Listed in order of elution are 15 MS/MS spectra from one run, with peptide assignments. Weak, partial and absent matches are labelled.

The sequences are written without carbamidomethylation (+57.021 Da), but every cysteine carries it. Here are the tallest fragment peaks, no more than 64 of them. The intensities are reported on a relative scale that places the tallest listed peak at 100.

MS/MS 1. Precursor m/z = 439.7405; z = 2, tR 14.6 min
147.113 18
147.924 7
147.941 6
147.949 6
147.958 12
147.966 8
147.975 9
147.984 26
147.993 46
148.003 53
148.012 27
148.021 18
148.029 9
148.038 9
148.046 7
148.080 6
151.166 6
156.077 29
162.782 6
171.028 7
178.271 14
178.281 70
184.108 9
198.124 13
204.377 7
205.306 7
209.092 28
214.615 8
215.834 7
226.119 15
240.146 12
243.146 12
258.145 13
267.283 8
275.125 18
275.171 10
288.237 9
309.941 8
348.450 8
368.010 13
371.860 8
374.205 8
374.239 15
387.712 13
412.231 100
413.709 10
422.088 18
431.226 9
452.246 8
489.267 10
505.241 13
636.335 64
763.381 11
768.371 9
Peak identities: 147.11 y1, 275.17 y2, 374.24 y3, 489.27 y4, 636.34 y5, 243.15 b2, 505.24 b4, 258.15 y2-NH3, 374.21 y6-NH3^2+, 226.12 b2-NH3, 431.23 prec-NH3^2+
Assignment: NKFDVQK 99%
PTMs: none
Calculated monoisotopic mass: 877.4658 Da
Explained intensity: 21%
Taxon: Homo sapiens

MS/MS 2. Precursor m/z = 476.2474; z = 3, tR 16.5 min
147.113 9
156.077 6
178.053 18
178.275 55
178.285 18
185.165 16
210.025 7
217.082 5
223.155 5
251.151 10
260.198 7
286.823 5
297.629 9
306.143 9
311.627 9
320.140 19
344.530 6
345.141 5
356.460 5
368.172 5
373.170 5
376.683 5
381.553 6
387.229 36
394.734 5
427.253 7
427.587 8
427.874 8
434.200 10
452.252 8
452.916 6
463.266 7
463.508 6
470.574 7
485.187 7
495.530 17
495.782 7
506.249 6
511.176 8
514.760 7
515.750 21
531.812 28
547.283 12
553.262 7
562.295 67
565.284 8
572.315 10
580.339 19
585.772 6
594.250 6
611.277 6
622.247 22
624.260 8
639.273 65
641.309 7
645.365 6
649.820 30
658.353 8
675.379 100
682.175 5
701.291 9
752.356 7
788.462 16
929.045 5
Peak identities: 147.11 y1, 562.30 y5, 675.38 y6, 788.46 y7, 394.73 y7^2+, 463.27 y8^2+, 649.82 y11^2+, 373.17 b3, 639.27 b5, 320.14 b5^2+, 752.36 b6, 376.68 b6^2+, 658.35 y6-NH3, 641.31 y11-NH3^2+, 485.19 b4-NH3, 622.25 b5-NH3, 311.63 b5-NH3^2+, 368.17 b6-NH3^2+, 611.28 a5, 470.57 prec-NH3^3+, 223.16 internal-HI-CO, 251.15 internal-HI, 511.18 internal-DEEH
Assignment: KDEEHILSGRDK 99%
PTMs: none
Calculated monoisotopic mass: 1425.7212 Da
Explained intensity: 49%
Taxon: Homo sapiens

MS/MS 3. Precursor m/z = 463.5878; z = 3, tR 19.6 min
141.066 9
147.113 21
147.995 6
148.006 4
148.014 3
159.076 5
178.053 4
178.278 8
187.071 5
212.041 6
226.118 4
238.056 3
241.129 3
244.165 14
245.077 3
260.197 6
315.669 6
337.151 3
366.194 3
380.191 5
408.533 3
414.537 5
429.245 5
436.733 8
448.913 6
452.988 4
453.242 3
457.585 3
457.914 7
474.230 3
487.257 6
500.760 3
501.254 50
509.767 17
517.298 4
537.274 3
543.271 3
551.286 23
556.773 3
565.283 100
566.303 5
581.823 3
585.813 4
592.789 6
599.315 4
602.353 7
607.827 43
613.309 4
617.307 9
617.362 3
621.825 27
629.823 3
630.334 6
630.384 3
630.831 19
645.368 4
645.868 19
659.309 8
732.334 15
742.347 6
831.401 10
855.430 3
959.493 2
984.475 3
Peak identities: 147.11 y1, 260.20 y2, 517.30 y4, 630.38 y5, 566.30 y9^2+, 474.23 b4, 630.33 b5, 315.67 b5^2+, 380.19 b6^2+, 436.73 b7^2+, 501.25 b8^2+, 565.28 b9^2+, 621.83 b10^2+, 241.13 b2-NH3, 613.31 b5-NH3, 742.35 b6-NH3, 855.43 b7-NH3, 984.48 b8-NH3, 556.77 b9-NH3^2+, 457.59 prec-H2O^3+, 457.91 prec-NH3^3+
Assignment: TRSEREIEQLK 99%
PTMs: none
Calculated monoisotopic mass: 1387.7419 Da
Explained intensity: 46%

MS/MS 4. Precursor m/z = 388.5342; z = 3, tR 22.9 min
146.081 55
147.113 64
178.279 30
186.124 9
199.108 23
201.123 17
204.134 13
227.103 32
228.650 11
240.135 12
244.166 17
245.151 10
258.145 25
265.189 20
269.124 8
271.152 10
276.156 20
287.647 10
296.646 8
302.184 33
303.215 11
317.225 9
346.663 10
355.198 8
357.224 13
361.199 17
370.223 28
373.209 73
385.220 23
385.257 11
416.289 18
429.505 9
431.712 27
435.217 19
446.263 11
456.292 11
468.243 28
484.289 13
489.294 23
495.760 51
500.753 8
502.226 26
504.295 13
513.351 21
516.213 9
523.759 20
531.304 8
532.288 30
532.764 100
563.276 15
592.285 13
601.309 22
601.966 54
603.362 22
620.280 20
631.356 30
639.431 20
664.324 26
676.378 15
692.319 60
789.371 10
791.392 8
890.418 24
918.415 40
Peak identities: 147.11 y1, 276.16 y2, 373.21 y3, 468.24 y7^2+, 532.76 y8^2+, 385.22 b3, 484.29 b4, 631.36 b5, 791.39 b6, 258.15 y2-H2O, 355.20 y3-H2O, 516.21 y4-NH3, 523.76 y8-H2O^2+, 201.12 a2, 357.22 a3, 456.29 a4, 603.36 a5, 532.29 internal-ERVF, 563.28 internal-RVFC
Assignment: VERVFCPEK 99%
PTMs: only the fixed ones
Calculated monoisotopic mass: 1162.5805 Da
Explained intensity: 36%
Taxon: Homo sapiens

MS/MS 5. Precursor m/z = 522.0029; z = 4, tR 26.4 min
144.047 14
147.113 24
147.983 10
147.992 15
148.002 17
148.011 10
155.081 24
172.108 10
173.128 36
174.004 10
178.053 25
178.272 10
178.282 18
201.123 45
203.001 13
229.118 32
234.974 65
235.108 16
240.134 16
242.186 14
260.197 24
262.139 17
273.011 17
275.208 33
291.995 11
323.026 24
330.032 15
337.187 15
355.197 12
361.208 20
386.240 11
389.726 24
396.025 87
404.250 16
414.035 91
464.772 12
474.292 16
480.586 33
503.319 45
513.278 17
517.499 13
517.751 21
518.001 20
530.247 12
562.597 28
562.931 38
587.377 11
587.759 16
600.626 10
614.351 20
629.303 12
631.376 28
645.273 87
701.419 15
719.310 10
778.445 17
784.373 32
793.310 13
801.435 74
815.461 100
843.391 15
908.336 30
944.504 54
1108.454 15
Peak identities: 147.11 y1, 275.21 y2, 404.25 y3, 503.32 y4, 631.38 y5, 778.45 y6, 389.73 y6^2+, 843.39 y13^2+, 562.60 y13^3+, 629.30 y15^3+, 386.24 y3-H2O, 614.35 y5-NH3, 530.25 b9-H2O^2+, 587.76 b10-H2O^2+, 645.27 b11-H2O^2+, 172.11 a2, 517.50 prec-H2O^4+, 517.75 prec-NH3^4+, 518.00 prec-NH3^4+ 13C, 562.93 y13^3+ 13C
Assignment: QASIYRDENDDFQVEKK 99%
PTMs: none
Calculated monoisotopic mass: 2083.9811 Da
Explained intensity: 30%
Taxon: Homo sapiens
Likely interfering peptide: VENNLIVDK (2+), giving 229.12 b2, 262.14 y2, 361.21 y3, 474.29 y4, 587.38 y5, 701.42 y6, 815.46 y7, 944.50 y8

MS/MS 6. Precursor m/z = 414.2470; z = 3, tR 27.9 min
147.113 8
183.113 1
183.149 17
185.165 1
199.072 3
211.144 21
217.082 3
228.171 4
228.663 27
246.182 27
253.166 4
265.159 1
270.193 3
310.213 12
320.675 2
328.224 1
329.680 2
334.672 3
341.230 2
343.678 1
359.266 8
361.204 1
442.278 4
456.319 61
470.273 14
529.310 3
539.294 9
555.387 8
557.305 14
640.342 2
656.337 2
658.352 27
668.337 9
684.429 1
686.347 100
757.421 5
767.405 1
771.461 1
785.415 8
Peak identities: 147.11 y1, 246.18 y2, 359.27 y3, 456.32 y4, 228.66 y4^2+, 555.39 y5, 684.43 y6, 771.46 y7, 270.19 b2, 341.23 b3, 470.27 b4, 557.31 b5, 686.35 b6, 343.68 b6^2+, 785.42 b7, 228.17 y2-H2O, 253.17 b2-NH3, 539.29 b5-H2O, 668.34 b6-H2O, 334.67 b6-H2O^2+, 767.41 b7-H2O, 442.28 a4, 529.31 a5, 658.35 a6, 757.42 a7, 183.15 internal-PI-CO, 199.07 internal-ES-H2O, 211.14 internal-PI, 217.08 internal-ES, 310.21 internal-VPI
Assignment: LRAESEVPIVK 99%
PTMs: none
Calculated monoisotopic mass: 1239.7187 Da
Explained intensity: 97%

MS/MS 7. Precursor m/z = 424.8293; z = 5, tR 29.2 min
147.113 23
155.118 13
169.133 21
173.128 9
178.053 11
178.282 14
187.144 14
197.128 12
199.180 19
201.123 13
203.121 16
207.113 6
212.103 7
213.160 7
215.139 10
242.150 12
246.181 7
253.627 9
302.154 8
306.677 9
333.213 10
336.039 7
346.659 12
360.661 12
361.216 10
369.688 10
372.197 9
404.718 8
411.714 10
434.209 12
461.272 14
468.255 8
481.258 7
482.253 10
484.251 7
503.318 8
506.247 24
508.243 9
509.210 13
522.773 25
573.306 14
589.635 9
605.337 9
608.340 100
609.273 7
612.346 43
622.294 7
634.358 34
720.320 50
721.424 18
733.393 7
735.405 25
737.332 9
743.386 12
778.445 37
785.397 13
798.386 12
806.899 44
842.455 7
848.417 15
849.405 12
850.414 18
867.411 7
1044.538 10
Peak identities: 147.11 y1, 508.24 y4, 720.32 y6, 360.66 y6^2+, 848.42 y7, 1044.54 y9, 522.77 y9^2+, 482.25 b8^2+, 404.72 b7-H2O^2+, 199.18 a2
Assignment: LLQADREHLPVKPDTMEK 90%
PTMs: none
Calculated monoisotopic mass: 2119.1096 Da
Explained intensity: 19%
Taxon: Homo sapiens

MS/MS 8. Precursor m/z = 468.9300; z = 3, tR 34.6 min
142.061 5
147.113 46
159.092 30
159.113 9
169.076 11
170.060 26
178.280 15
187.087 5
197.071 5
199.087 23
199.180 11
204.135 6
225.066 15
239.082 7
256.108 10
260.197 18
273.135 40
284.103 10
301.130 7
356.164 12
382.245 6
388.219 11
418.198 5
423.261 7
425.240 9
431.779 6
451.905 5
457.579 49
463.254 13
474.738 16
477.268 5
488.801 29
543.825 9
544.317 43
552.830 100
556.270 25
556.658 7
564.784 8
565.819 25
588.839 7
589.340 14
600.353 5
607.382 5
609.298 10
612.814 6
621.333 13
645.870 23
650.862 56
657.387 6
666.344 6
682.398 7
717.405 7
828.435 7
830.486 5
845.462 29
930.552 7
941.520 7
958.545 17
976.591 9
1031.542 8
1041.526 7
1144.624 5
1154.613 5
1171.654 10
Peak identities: 147.11 y1, 260.20 y2, 423.26 y3, 607.38 y5, 382.25 y6^2+, 431.78 y7^2+, 976.59 y8, 488.80 y8^2+, 552.83 y9^2+, 645.87 y10^2+, 301.13 b2, 544.32 y9-NH3^2+, 284.10 b2-NH3, 564.78 b9-NH3^2+, 273.14 a2, 463.25 prec-NH3^3+, 159.09 immonium W
Assignment: NWQNVRALYIK 99%
PTMs: none
Calculated monoisotopic mass: 1403.7674 Da
Explained intensity: 41%

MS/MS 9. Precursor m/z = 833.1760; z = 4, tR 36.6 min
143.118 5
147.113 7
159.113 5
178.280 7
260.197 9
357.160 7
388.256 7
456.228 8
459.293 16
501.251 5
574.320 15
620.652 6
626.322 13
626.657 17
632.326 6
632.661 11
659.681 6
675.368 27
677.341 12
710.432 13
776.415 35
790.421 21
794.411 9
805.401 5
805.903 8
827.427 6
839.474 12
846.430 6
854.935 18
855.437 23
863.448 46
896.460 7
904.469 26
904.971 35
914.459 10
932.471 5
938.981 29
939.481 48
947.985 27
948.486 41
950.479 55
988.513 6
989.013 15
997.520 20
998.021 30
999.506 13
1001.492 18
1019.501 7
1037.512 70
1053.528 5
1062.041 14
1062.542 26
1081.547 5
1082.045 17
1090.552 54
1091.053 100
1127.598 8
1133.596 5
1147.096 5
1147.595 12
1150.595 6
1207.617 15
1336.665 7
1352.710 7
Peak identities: 147.11 y1, 260.20 y2, 388.26 y3, 459.29 y4, 574.32 y5, 675.37 y6, 776.42 y7, 863.45 y8, 950.48 y9, 1037.51 y10, 1150.60 y11, 1207.62 y12, 1336.67 y13, 1053.53 y20^2+, 710.43 b6, 839.47 b7, 999.51 b8, 1127.60 b9, 1352.71 b11, 805.40 b13^2+, 854.94 b14^2+, 904.47 b15^2+, 947.99 b16^2+, 632.33 b16^3+, 997.52 b17^2+, 1062.04 b18^2+, 1090.55 b19^2+, 1147.10 b20^2+, 932.47 y9-H2O, 1019.50 y10-H2O, 938.98 b16-H2O^2+, 988.51 b17-H2O^2+, 989.01 b17-NH3^2+, 1081.55 b19-H2O^2+, 1082.05 b19-NH3^2+, 357.16 internal-PCV, 456.23 internal-PCVV, 632.66 b16^3+ 13C, 805.90 b13^2+ 13C, 855.44 b14^2+ 13C, 904.97 b15^2+ 13C, 939.48 b16-H2O^2+ 13C, 948.49 b16^2+ 13C, 998.02 b17^2+ 13C, 1062.54 b18^2+ 13C, 1091.05 b19^2+ 13C, 1147.60 b20^2+ 13C
Assignment: QNLRVVECKPQPCVVSVEGLSSSTTDAQLK 99%
PTMs: only the fixed ones
Calculated monoisotopic mass: 3328.6755 Da
Explained intensity: 86%
Taxon: Homo sapiens

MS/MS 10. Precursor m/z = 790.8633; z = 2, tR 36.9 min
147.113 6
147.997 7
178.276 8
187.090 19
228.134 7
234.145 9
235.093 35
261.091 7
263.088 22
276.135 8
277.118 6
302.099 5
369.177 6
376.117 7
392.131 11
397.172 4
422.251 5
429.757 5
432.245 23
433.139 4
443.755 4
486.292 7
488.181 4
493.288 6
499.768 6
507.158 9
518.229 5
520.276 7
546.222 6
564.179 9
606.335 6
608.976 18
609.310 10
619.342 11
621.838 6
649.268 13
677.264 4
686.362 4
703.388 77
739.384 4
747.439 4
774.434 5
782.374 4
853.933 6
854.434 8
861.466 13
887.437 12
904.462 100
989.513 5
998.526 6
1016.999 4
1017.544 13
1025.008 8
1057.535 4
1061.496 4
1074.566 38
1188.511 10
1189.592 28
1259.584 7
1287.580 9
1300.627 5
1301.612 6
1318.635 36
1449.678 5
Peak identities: 606.34 y5, 703.39 y6, 904.46 y8, 1017.54 y9, 1074.57 y10, 1189.59 y11, 1318.64 y12, 1449.68 y13, 263.09 b2, 392.13 b3, 507.16 b4, 564.18 b5, 677.26 b6, 1188.51 b11, 1287.58 b12, 276.14 y2-H2O, 277.12 y2-NH3, 686.36 y6-NH3, 887.44 y8-NH3, 1057.54 y10-NH3, 1300.63 y12-H2O, 1301.61 y12-NH3, 235.09 a2, 649.27 a6, 1259.58 a12, 228.13 internal-IN, 261.09 internal-ME, 302.10 internal-EDG, 376.12 internal-MED, 433.14 internal-MEDG
Assignment: MMEDGINSPGRVQF 99%
PTMs: none
Calculated monoisotopic mass: 1579.7123 Da
Explained intensity: 67%
Taxon: Homo sapiens

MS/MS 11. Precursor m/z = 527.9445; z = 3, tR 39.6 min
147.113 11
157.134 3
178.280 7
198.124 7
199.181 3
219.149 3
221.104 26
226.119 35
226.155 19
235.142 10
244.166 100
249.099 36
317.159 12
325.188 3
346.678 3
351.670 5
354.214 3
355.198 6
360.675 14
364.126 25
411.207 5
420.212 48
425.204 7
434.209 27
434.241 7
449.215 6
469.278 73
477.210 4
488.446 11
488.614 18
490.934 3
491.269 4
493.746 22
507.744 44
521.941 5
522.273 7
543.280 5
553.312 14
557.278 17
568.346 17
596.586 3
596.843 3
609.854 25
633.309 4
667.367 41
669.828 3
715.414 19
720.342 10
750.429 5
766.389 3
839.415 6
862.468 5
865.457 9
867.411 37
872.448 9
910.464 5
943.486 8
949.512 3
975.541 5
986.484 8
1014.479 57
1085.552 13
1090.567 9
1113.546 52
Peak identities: 147.11 y1, 244.17 y2, 469.28 y4, 235.14 y4^2+, 568.35 y5, 715.41 y6, 949.51 y8, 553.31 y9^2+, 609.85 y10^2+, 667.37 y11^2+, 490.93 y12^3+, 249.10 b2, 364.13 b3, 477.21 b4, 633.31 b5, 317.16 b5^2+, 720.34 b6, 360.68 b6^2+, 867.41 b7, 434.21 b7^2+, 1014.48 b8, 507.74 b8^2+, 1113.55 b9, 557.28 b9^2+, 669.83 b11^2+, 226.16 y2-H2O, 354.21 y3-H2O, 355.20 y3-NH3, 351.67 b6-H2O^2+, 425.20 b7-H2O^2+, 221.10 a2, 449.22 a4, 839.42 a7, 986.48 a8, 1085.55 a9, 521.94 prec-H2O^3+, 522.27 prec-NH3^3+, 198.12 internal-PQ-CO, 226.12 internal-PQ, 325.19 internal-VPQ, 491.27 internal-FFVP
Assignment: [Gln->pyro-Glu]-QHDIRSFFVPQPK 99%
PTMs: cyclisation to pyroglutamate on the N-terminus
Calculated monoisotopic mass: 1580.8100 Da
Explained intensity: 80%
Taxon: Homo sapiens

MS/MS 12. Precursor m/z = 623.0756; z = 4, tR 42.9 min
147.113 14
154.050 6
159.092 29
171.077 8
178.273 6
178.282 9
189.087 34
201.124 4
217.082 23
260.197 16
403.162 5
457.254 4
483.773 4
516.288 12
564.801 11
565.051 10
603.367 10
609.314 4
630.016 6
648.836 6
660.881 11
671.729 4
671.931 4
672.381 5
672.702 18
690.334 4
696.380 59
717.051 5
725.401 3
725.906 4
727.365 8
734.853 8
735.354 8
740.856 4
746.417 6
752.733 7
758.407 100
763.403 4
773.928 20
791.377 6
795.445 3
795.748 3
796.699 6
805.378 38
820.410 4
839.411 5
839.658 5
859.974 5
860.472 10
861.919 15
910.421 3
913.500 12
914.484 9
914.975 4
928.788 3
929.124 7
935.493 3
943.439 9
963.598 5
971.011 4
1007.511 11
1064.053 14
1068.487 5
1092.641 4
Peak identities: 147.11 y1, 260.20 y2, 963.60 y8, 1092.64 y9, 603.37 y10^2+, 660.88 y11^2+, 725.40 y12^2+, 773.93 y13^2+, 516.29 y13^3+, 630.02 y16^3+, 672.70 y17^3+, 696.38 y18^3+, 758.41 y19^3+, 217.08 b2, 403.16 b3, 943.44 b8, 189.09 a2, 201.12 internal-TV, 159.09 immonium W, 725.91 y12^2+ 13C
Assignment: SEWAQRANPEDLEFIRSTVLK 99%
PTMs: none
Calculated monoisotopic mass: 2488.2710 Da
Explained intensity: 56%
Taxon: Homo sapiens

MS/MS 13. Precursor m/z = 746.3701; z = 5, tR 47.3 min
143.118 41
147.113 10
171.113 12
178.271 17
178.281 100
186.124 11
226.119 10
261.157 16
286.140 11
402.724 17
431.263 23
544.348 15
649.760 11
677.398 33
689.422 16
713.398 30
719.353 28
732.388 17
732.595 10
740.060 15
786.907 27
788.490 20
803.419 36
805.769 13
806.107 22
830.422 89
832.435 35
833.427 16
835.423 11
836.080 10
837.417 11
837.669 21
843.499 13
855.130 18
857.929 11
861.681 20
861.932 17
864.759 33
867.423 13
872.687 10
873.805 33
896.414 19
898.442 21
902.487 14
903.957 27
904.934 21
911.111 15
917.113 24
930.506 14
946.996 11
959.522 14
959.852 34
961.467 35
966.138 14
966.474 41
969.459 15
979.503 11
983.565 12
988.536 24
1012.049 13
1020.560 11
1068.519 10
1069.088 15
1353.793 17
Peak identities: 147.11 y1, 261.16 y2, 431.26 y4, 544.35 y5, 843.50 y8, 786.91 y16^2+, 830.42 y17^2+, 903.96 y18^2+, 917.11 y27^3+, 966.14 y28^3+, 171.11 b2, 286.14 b3, 719.35 b7, 832.44 b8, 979.50 b9, 904.93 b17^2+, 961.47 b18^2+, 896.41 b17-NH3^2+, 143.12 a2, 966.47 y28^3+ 13C
Assignment: GLDPHQALFGTSGEHFNLFSGGSERAGDLGEIGLNK 90%
PTMs: none
Calculated monoisotopic mass: 3726.8027 Da
Explained intensity: 38%
Taxon: Homo sapiens

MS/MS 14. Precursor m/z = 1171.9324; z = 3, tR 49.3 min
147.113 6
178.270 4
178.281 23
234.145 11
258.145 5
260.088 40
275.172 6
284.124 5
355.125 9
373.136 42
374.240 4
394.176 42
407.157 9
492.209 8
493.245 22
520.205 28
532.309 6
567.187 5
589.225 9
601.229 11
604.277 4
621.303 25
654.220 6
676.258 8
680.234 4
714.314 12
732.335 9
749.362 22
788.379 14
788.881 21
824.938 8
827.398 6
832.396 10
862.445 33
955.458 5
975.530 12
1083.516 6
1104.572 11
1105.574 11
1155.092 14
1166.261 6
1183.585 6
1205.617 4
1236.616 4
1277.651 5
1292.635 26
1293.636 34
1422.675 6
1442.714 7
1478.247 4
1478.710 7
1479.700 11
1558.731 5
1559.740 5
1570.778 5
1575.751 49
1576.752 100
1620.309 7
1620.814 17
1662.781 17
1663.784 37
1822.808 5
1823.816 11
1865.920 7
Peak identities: 147.11 y1, 275.17 y2, 374.24 y3, 532.31 y5, 1205.62 y11, 824.94 y15^2+, 1865.92 b17, 1155.09 b21^2+, 1570.78 b29^2+, 1620.31 b30^2+, 258.15 y2-NH3, 394.18 b4-H2O, 1166.26 prec-NH3^3+, 1620.81 b30^2+ 13C
Assignment: [Acetyl]-ASNPERGEILLTELQGDSRSLPFSENVSAVQK 60%

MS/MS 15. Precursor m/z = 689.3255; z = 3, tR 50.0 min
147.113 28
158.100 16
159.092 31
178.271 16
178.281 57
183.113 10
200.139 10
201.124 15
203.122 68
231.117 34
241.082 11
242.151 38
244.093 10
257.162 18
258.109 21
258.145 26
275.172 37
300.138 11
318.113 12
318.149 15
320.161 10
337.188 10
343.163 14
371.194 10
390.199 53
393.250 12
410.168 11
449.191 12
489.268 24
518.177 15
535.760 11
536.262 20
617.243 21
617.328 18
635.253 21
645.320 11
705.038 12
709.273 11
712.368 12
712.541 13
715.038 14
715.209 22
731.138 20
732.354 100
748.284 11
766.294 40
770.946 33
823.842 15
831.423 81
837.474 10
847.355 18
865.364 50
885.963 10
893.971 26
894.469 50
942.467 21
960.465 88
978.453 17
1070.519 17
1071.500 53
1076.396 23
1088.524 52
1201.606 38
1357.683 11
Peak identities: 147.11 y1, 275.17 y2, 390.20 y3, 489.27 y4, 617.33 y5, 732.35 y6, 831.42 y7, 960.47 y8, 1088.52 y9, 1201.61 y10, 231.12 b2, 318.15 b3, 449.19 b4, 709.27 b6, 766.29 b7, 865.36 b8, 978.45 b9, 257.16 y2-H2O, 258.15 y2-NH3, 1070.52 y9-H2O, 1071.50 y9-NH3, 535.76 y9-H2O^2+, 300.14 b3-H2O, 748.28 b7-H2O, 847.36 b8-H2O, 203.12 a2, 242.15 internal-IQ, 244.09 internal-DQ, 258.11 internal-QE, 318.11 internal-MEG, 343.16 internal-VDQ, 371.19 internal-IQE
Assignment: MVSMMEGVIQEVDQVDQK 99%
PTMs: none
Calculated monoisotopic mass: 2064.9530 Da
Explained intensity: 64%
Taxon: Mus musculus

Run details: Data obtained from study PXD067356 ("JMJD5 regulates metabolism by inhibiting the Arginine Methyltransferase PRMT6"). Organisms in this study: Homo sapiens and Mus musculus. The study asks how the dioxygenase JMJD5 acts on its targets and identifies arginine hydroxylation of ISY1, which then inhibits PRMT6. These runs analyse ISY1 in the presence of wild-type or catalytically dead JMJD5, in triplicate, presumably to detect the JMJD5-dependent hydroxylation. Sample conditions: genotype: JMJD5 wild type. Proteolysis was carried out with trypsin. Mass spectrometer Orbitrap Fusion Lumos, fragmentation HCD.